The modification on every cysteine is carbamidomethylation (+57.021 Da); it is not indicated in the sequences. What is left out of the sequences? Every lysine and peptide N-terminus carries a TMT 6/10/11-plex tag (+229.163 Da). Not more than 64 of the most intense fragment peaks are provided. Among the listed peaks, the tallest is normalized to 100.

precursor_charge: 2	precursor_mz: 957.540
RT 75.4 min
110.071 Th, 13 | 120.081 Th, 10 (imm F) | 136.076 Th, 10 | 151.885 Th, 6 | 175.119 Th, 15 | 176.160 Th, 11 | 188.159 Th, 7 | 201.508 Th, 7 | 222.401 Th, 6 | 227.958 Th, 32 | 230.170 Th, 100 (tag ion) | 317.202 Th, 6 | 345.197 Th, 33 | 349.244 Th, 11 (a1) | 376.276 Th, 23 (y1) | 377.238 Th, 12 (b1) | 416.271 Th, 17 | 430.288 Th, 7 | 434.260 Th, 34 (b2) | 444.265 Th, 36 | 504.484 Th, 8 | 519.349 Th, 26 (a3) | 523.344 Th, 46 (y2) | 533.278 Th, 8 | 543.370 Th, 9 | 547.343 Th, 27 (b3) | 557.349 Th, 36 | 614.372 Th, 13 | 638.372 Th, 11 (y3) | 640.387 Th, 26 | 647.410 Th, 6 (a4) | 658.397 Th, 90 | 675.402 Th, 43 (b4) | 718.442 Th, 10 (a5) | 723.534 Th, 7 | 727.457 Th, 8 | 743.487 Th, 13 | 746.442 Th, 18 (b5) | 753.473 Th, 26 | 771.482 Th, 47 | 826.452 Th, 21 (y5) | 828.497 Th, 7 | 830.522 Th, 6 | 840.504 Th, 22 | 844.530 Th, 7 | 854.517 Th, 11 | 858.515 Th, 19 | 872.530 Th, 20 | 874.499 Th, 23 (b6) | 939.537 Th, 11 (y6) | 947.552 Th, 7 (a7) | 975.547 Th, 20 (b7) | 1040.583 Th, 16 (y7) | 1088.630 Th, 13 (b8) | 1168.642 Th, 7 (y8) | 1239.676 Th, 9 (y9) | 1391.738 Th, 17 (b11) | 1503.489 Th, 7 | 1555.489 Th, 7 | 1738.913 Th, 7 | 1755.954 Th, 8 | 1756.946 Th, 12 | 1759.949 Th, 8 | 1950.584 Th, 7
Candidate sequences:
1) FGIQAQTISTDFK	firm
Calculated mass: 1913.0664 Da
Intensity explained: 45%
Cleavages seen: 11 of 12
Protein match: Proteasome subunit beta type-3 (Prosbeta3, Q9XYN7)
Observed mass: 1913.065 Da

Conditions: Sampled organism(s): Drosophila melanogaster. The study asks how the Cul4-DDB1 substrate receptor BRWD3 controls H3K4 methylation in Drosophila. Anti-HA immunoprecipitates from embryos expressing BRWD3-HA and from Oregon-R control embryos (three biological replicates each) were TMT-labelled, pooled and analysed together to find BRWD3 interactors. Sample details: material: embryos; time: 18-24 h after egg laying; extract: anti-HA immunoprecipitation; mixed conditions: BRWD3-HA IP and Oregon-R control IP, 3 replicates each. Protein digestion was performed with trypsin. Tandem mass spectra were obtained on Orbitrap Fusion by means of HCD fragmentation.